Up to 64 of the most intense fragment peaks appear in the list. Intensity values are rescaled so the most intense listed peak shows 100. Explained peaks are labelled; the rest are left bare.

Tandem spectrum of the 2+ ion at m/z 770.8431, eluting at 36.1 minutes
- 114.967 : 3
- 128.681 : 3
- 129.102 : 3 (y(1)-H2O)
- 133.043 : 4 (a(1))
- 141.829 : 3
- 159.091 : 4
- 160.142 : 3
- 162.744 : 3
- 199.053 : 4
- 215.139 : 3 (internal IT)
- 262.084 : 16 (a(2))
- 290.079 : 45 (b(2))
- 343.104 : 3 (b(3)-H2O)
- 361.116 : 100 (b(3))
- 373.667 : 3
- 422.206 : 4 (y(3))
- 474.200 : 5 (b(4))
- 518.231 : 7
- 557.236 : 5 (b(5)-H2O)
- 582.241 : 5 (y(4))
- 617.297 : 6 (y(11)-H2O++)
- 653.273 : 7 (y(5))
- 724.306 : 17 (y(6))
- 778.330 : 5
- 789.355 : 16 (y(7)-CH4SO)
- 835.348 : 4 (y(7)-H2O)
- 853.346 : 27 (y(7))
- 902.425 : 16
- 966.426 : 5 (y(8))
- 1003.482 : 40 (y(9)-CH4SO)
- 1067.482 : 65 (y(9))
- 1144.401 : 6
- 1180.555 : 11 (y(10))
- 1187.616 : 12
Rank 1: C[+57.0215]EAITIEAAC[+57.0215]QM[+15.9949]K, high, 99%
Mods: carbamidomethylation on C1, carbamidomethylation on C10 and oxidation on M12 | Error: -1.0 ppm | Explained intensity: 85% | Backbone bonds with an ion: 9 of 12 | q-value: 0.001 | Precursor neutral mass: 1539.672 Da

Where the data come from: Organism(s): Paramecium tetraurelia. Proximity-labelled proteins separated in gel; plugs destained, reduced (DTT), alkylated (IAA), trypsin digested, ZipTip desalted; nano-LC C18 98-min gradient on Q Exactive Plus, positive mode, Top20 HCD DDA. Enzymatic digestion was performed using trypsin.